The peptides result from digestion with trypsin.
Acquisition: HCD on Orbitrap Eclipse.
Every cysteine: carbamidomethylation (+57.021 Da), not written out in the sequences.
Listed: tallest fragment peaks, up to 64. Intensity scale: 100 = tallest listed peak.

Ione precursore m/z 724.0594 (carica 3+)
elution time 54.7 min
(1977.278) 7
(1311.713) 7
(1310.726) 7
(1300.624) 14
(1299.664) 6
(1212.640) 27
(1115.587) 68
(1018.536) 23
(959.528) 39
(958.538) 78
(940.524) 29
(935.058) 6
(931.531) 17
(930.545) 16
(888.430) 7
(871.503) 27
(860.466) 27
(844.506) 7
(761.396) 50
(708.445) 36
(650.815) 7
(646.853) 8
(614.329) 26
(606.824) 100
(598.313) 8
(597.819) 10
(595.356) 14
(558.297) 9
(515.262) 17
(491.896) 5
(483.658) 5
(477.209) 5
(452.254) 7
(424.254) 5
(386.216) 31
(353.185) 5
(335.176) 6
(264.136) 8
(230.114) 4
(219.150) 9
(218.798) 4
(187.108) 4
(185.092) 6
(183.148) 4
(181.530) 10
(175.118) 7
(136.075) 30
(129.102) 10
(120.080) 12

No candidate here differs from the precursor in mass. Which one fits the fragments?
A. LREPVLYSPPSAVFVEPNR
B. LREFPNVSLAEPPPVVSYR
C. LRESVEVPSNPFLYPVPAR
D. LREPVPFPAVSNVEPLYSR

A. Totals of matched b and y ions: 17 for A, 2 for B, 1 for C and 2 for D.

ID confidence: secure, 99%
Annotation: 120.080 imm(F) | 136.075 imm(Y) | 175.118 y1 | 185.092 int(SP) | 353.185 int(PPSA) | 386.216 y3 | 452.254 int(PPSAV) | 515.262 y4 | 558.297 y10++ | 595.356 b5 | 597.819 y11-H2O++ | 598.313 y11-NH3++ | 606.824 y11++ | 614.329 y5 | 646.853 b12-H2O++ | 708.445 b6 | 761.396 y6 | 860.466 y7 | 871.503 b7 | 930.545 a8 | 940.524 b8-H2O | 958.538 b8 | 1018.536 y9 | 1115.587 y10 | 1212.640 y11 | 1299.664 y12 | 1310.726 b12